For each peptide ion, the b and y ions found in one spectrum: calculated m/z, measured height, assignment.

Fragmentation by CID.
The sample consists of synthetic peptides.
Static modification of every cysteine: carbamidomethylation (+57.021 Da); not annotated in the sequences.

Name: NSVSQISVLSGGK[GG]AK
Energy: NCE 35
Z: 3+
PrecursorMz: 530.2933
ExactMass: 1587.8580
mz: [202.082, 218.150, 301.151, 331.185, 388.183, 437.261, 460.288, 480.777, 516.241, 517.309, 537.319, 574.331, 601.349, 629.325, 644.865, 661.363, 686.365, 694.399, 716.357, 721.884, 737.915, 774.447, 815.426, 873.515, 960.547]
rel: [10, 1, 12, 5, 9, 4, 2, 10, 3, 10, 3, 25, 8, 4, 100, 29, 2, 60, 2, 1, 18, 8, 6, 1, 1]
assignment: ["b2", "y2", "b3", "y6(2+)", "b4", "y8(2+)", "y3", "y9(2+)", "b5", "y4", "y10(2+)", "y5", "y11(2+)", "b6", "y12(2+)", "y6", "b13(2+)", "y13(2+)", "b7", "b14(2+)", "y14(2+)", "y7", "b8", "y8", "y9"]

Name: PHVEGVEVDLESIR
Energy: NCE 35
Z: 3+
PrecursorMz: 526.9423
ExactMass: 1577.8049
mz: [175.119, 235.119, 288.203, 309.184, 310.164, 334.187, 366.698, 375.235, 416.232, 424.219, 463.230, 480.753, 481.733, 504.278, 538.275, 558.798, 602.796, 617.362, 619.320, 623.320, 646.312, 672.854, 702.854, 732.389, 741.383, 748.362, 831.457, 847.431, 960.500, 962.458]
rel: [10, 3, 11, 14, 5, 2, 10, 69, 35, 38, 11, 11, 100, 84, 74, 1, 53, 40, 37, 3, 14, 2, 6, 56, 4, 53, 13, 11, 5, 22]
assignment: ["y1", "b2", "y2", "y5(2+)", "b6(2+)", "b3", "y6(2+)", "y3", "y7(2+)", "b8(2+)", "b4", "y8(2+)", "b9(2+)", "y4", "b10(2+)", "y10(2+)", "b11(2+)", "y5", "b6", "y11(2+)", "b12(2+)", "y12(2+)", "b13(2+)", "y6", "y13(2+)", "b7", "y7", "b8", "y8", "b9"]

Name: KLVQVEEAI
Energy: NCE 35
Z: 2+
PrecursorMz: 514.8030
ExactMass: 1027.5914
mz: [203.139, 242.186, 332.182, 341.255, 413.737, 449.256, 461.224, 469.313, 560.293, 568.382, 688.351, 697.424, 787.420, 826.467, 897.504, 900.504]
rel: [11, 4, 9, 21, 7, 64, 31, 22, 18, 51, 22, 28, 6, 39, 100, 1]
assignment: ["y2", "b2", "y3", "b3", "b7(2+)", "b8(2+)", "y4", "b4", "y5", "b5", "y6", "b6", "y7", "b7", "b8", "y8"]

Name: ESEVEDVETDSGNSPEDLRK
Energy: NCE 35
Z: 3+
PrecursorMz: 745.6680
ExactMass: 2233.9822
mz: [379.214, 422.730, 508.262, 551.778, 574.235, 609.291, 660.367, 689.262, 724.337, 773.871, 831.384, 895.906, 945.440, 1009.961]
rel: [2, 2, 2, 4, 2, 5, 14, 1, 44, 15, 61, 100, 20, 6]
assignment: ["y6(2+)", "y7(2+)", "y9(2+)", "y10(2+)", "b5", "y11(2+)", "y5", "b6", "y13(2+)", "y14(2+)", "y15(2+)", "y16(2+)", "y17(2+)", "y18(2+)"]

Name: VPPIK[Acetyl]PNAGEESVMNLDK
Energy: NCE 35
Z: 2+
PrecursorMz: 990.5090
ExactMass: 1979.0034
mz: [375.224, 407.265, 489.267, 561.261, 577.371, 620.307, 631.325, 653.801, 674.424, 702.327, 719.376, 746.379, 787.380, 788.466, 803.401, 806.408, 859.504, 859.943, 892.448, 916.525, 917.456, 935.450, 940.975, 1045.568, 1064.493, 1121.514, 1174.610, 1192.551, 1261.642, 1306.594, 1360.711, 1403.647, 1491.751, 1573.753, 1605.794, 1686.837, 1718.878, 1783.890, 1833.905]
rel: [1, 3, 3, 1, 30, 7, 1, 2, 4, 3, 4, 2, 10, 4, 2, 7, 8, 5, 37, 3, 4, 4, 100, 2, 2, 8, 3, 4, 3, 3, 4, 100, 3, 13, 2, 2, 2, 22, 5]
assignment: ["y3", "b4", "y4", "y10(2+)", "b5", "y5", "b12(2+)", "y12(2+)", "b6", "y13(2+)", "y6", "b14(2+)", "y14(2+)", "b7", "b15(2+)", "y7", "b8", "b16(2+)", "y16(2+)", "b9", "b17(2+)", "y8", "y17(2+)", "b10", "y9", "y10", "b11", "y11", "b12", "y12", "b13", "y13", "b14", "y14", "b15", "y15", "b16", "y16", "b17"]